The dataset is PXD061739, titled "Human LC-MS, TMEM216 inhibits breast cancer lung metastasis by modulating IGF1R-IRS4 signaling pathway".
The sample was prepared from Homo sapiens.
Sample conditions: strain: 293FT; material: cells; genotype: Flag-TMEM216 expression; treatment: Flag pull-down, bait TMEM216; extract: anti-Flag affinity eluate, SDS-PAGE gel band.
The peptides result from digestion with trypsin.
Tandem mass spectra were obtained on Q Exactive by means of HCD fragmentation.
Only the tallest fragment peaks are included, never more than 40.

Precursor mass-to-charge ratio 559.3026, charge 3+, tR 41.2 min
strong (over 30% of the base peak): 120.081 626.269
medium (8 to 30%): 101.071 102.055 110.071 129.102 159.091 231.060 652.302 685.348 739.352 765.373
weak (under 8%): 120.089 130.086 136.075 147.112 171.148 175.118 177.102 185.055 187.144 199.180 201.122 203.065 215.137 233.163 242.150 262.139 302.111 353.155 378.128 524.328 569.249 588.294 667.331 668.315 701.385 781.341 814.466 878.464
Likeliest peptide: QLLSNELLLTQM(+15.99)EK
Confidence in the match: 90%
Modifications: oxidation on M12
Molecular formula: C72H126N18O25S
Calculated mass: 1674.8862 Da
Precursor error: -0.2 ppm
Share of listed intensity explained: 28%
Bond coverage: 6 of 13
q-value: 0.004
Protein's organism: Homo sapiens
Observed mass: 1674.886 Da
Residues whose order the peaks leave open: Q1-L2, L3-E6, T10-E13
Marked peaks: 652.30 y5, 102.06 E immonium, 101.07 a1, 129.10 y1-H2O, 765.37 y6, 685.35 b6, 147.11 y1, 701.39 y6-CH4SO, 588.29 y5-CH4SO, 667.33 b6-H2O, 814.47 y7-CH4SO, 668.32 b6-NH3, 242.15 b2, 130.09 y1-NH3, 878.46 y7
Probably co-isolated: DDFLGSFC(+57.02)R/2 at m/z 558.74, with 175.12 y1, 231.06 b2, 378.13 b3, 569.25 y4, 626.27 y5, 739.35 y6